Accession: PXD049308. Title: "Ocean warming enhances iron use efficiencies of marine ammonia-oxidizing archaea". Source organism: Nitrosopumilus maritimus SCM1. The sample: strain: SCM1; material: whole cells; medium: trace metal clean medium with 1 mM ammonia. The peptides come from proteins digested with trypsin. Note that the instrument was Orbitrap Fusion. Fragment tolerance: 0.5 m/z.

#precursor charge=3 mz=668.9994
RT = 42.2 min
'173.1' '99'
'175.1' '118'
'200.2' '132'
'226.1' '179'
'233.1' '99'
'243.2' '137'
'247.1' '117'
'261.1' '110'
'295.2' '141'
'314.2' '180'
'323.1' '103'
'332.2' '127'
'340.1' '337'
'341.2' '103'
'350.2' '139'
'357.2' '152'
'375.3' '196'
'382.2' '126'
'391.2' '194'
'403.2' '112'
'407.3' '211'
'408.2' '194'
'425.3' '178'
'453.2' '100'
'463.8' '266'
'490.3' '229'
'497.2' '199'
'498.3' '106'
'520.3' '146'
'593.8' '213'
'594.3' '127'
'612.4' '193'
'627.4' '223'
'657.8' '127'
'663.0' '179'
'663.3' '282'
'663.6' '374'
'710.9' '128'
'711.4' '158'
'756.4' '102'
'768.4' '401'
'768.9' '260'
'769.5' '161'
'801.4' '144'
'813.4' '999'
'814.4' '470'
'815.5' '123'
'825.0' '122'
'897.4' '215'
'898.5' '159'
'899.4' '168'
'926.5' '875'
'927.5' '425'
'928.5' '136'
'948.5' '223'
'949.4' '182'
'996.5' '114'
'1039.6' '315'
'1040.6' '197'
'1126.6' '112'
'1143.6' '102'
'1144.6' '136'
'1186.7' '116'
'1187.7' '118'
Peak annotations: y1 = 175.1, b2-17 = 226.1, b2 = 243.2, y5^2 = 314.2, b3-17 = 340.1, b3 = 357.2, y3 = 375.3, y7^2 = 407.3, b4-17 = 453.2, y8^2 = 463.8, y4 = 490.3, y9^2 = 520.3, y10^2 = 593.8, y5 = 627.4, precursor-18^3 = 663.3, y12^2 = 710.9, y6 = 756.4, y13^2 = 768.4, b7-18 = 801.4, y7 = 813.4, y7 M+1 = 814.4, y14^2 = 825.0, y8 = 926.5, y8 M+1 = 927.5, b8-18 = 948.5, y9 = 1039.6, y9 M+1 = 1040.6, y10 = 1186.7
Candidate sequences:
* QNNIDSFFILGEHDISR (confident, 99%)
Mods: none | Formula: C88H133N25O29 | Theoretical neutral mass: 2003.9701 Da | Share of listed intensity explained: 58% | Bonds covered: 13 of 16 | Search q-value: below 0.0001 | Taxon: Nitrosopumilus maritimus | Neutral mass: 2003.976 Da | Order not shown by the fragments: Q1-N2, S6-F7, I15-S16